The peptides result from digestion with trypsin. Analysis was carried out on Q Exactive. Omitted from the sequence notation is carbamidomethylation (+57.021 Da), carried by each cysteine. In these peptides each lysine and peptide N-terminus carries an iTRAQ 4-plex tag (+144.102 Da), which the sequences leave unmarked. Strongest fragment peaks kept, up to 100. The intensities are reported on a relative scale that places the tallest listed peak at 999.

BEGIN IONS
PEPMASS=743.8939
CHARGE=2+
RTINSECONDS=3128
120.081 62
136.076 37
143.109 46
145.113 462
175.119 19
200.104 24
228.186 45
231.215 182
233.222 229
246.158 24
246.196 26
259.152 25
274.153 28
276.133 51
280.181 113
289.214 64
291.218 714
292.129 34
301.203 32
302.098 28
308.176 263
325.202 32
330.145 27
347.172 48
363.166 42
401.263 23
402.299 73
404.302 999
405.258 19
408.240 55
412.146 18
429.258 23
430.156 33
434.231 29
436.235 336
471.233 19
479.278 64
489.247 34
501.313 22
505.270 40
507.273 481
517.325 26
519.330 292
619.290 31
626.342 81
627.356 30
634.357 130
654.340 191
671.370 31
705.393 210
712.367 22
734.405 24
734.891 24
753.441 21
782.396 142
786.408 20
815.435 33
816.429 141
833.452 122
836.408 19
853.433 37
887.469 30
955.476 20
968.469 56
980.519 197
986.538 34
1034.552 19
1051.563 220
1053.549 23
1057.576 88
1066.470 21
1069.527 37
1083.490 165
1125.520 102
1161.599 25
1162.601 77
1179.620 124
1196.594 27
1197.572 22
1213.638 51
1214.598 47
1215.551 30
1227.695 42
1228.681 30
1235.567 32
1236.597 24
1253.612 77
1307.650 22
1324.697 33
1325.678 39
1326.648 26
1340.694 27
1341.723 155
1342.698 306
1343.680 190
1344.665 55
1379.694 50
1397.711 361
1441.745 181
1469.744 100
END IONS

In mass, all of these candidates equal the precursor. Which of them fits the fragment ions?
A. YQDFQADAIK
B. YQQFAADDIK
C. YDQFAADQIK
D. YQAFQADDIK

Which one? D, YQAFQADDIK.

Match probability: 99%
Annotated peaks:
ion	m/z
y1 +K	291.218
y2 +I	404.302
y3 +D	519.330
y4 +D	634.357
y5 +A	705.393
y6 +Q	833.452
y7 +F	980.519
y8 +A	1051.563
y9 +Q	1179.620
b1 +Y	308.176
b2 +Q	436.235
b3 +A	507.273
b4 +F	654.340
b5 +Q	782.396
b6 +A	853.433
b7 +D	968.469
b8 +D	1083.490
b9 +I	1196.594
y3-H2O	501.313
y6-H2O	815.435
y6-NH3	816.429
y8-NH3	1034.552
y9-H2O	1161.599
y9-NH3	1162.601
b6-NH3	836.408
b8-NH3	1066.470
a1	280.181
a2	408.240
a3	479.278
a4	626.342
prec-H2O++	734.891
QA internal	200.104
ADD internal	302.098
QAF internal	347.172
imm F	120.081
imm Y	136.076